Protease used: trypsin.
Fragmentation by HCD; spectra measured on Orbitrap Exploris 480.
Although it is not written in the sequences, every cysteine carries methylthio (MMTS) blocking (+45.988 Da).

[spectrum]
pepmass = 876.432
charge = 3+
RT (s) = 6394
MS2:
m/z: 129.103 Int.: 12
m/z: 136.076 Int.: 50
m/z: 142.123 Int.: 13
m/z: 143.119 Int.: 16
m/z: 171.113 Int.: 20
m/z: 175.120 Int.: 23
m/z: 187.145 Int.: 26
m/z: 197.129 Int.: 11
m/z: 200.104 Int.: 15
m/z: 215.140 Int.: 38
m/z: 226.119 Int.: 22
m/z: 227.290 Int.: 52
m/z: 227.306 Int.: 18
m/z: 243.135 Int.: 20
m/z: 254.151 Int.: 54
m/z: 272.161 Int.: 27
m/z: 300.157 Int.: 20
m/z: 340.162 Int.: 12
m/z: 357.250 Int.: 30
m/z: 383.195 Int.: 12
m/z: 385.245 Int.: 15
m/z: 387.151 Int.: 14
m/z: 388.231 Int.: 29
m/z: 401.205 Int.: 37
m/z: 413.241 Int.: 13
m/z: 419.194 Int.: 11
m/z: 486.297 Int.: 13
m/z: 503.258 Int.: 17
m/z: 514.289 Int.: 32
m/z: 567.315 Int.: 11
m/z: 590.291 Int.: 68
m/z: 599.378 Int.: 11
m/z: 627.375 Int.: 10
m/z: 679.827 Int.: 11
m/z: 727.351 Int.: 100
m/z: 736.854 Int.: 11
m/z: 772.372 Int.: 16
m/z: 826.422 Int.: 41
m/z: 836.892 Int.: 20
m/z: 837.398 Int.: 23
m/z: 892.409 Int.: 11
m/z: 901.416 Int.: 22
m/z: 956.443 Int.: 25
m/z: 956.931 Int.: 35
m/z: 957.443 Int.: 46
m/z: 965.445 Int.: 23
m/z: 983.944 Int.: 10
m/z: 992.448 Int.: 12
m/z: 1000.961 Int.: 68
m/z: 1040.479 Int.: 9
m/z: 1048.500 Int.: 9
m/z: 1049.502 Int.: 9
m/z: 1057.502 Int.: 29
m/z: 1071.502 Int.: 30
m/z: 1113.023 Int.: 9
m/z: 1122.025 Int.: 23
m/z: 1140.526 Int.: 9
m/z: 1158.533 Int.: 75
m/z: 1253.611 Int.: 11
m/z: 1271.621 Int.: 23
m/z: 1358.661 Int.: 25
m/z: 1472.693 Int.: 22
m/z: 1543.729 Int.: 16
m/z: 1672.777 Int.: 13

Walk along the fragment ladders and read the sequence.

The uncharged mass of the precursor at m/z 876.432 (3+) is 2626.274 Da.

The y-ion series, read from the C-terminus, with a start of 19.018 (water plus a proton):
y1 175.120: +156.102 = R
y3 388.231: +213.111 = a gap (could be G + R, or N + V, in either order)
y4 503.258: +115.027 = D
y5 590.291: +87.033 = S
y6 727.351: +137.060 = H
y7 826.422: +99.071 = V
y9 1071.502: +245.080 = a gap (could be M + N, in either order)
y10 1158.533: +87.031 = S
y11 1271.621: +113.088 = L/I
y12 1358.661: +87.040 = S
y13 1472.693: +114.032 = N
y14 1543.729: +71.036 = A
y15 1672.777: +129.048 = E
Subtracting the last y ion from MH+: 954.50 = residues left unassigned

b-ion ladder, read starting at the N-terminus, from a single proton (1.007):
b2 215.140: +214.133 = a gap (could be L/I + T, in either order)
b3 272.161: +57.021 = G
b4 385.245: +113.084 = L/I
b5 514.289: +129.044 = E
b6 627.375: +113.086 = L/I

Joining the ladders at b 627.375 and y 1672.777: 328.14 = residues left unassigned

These steps get as far as <214.133>GLEL<328.14>EANSLS<245.080>VHSD<213.111>R, leaving the gaps open. Leu and Ile weigh the same, so both are written L.

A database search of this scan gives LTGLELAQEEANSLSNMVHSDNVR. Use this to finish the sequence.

214.133 Da is LT, whose residues add up to 214.132.
328.14 Da is AQE, whose residues add up to 328.138.
245.080 Da is NM, whose residues add up to 245.083.
213.111 Da is NV, whose residues add up to 213.111.
Its calculated mass is 2626.266 Da, and the precursor gives 2626.274.

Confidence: 99%
Peaks accounted for: y1 at 175.120, y3 at 388.231, y4 at 503.258, y5 at 590.291, y6 at 727.351, y7 at 826.422, y9 at 1071.502, y10 at 1158.533, y11 at 1271.621, y12 at 1358.661, y12(2+) at 679.827, y13 at 1472.693, y13(2+) at 736.854, y14 at 1543.729, y14(2+) at 772.372, y15 at 1672.777, y15(2+) at 836.892, y16(2+) at 901.416, y17(2+) at 965.445, y18(2+) at 1000.961, y19(2+) at 1057.502, y20(2+) at 1122.025, b2 at 215.140, b3 at 272.161, b4 at 385.245, b5 at 514.289, b6 at 627.375, y10-18 at 1140.526, y11-18 at 1253.611, y16-18(2+) at 892.409, y17-18(2+) at 956.443, y17-17(2+) at 956.931, y18-17(2+) at 992.448, y19-18(2+) at 1048.500, y20-18(2+) at 1113.023, b2-18 at 197.129, b3-18 at 254.151, a2 at 187.145, a4 at 357.250, a5 at 486.297, a6 at 599.378, int GL-28 at 143.119, int GL at 171.113, int AQ at 200.104, int LE at 243.135, int GLE at 300.157, int QEE at 387.151, int TGLE at 401.205, int GLEL at 413.241, y15(2+) M+1 at 837.398